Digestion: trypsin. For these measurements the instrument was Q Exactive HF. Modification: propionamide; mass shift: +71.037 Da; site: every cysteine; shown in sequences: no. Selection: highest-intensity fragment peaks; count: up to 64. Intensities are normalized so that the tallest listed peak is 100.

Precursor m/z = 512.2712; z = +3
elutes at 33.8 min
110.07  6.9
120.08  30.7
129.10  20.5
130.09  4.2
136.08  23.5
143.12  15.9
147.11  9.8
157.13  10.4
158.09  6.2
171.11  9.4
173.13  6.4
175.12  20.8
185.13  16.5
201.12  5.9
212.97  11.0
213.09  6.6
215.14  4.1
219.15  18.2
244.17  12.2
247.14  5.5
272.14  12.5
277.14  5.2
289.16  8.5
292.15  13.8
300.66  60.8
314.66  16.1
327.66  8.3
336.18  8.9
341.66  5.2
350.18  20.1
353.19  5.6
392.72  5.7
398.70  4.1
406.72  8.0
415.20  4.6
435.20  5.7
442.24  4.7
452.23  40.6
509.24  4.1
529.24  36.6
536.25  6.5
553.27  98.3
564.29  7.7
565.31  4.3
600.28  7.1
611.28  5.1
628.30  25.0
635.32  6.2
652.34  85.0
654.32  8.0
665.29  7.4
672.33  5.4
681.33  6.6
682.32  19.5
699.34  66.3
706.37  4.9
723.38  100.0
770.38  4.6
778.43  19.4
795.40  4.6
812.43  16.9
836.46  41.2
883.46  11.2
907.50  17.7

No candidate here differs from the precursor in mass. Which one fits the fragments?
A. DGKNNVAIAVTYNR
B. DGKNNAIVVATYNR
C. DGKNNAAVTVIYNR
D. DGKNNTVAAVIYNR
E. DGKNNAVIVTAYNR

Option A. b and y ions matched in the spectrum: 19 for A, 11 for B, 8 for C, 6 for D and 12 for E.

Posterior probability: 99%
Identified fragments: y6 = 723.38, y4 = 553.27, y5 = 652.34, b7 = 699.34, y7 = 836.46, y3 = 452.23, b5 = 529.24, b6 = 628.30, Imm-Y = 136.08, y1 = 175.12, b7²⁺ = 350.18, b7-NH3 = 682.32, y8 = 907.50, b8 = 812.43, AI internal = 185.13, b6²⁺ = 314.66, VA-CO internal = 143.12, y2-NH3 = 272.14, b9 = 883.46, AI-CO internal = 157.13, VA internal = 171.11, y2 = 289.16, b8²⁺ = 406.72, b7-H2O = 681.33, y4-NH3 = 536.25, VT-CO internal = 173.13, y1-NH3 = 158.09, y5-NH3 = 635.32, VT internal = 201.12, y3-NH3 = 435.20, y6-H2O²⁺ = 353.19, b13-NH3²⁺ = 672.33, b7-NH3²⁺ = 341.66, y4²⁺ = 277.14, b6-NH3 = 611.28, b9²⁺ = 442.24, b4 = 415.20, b8-NH3 = 795.40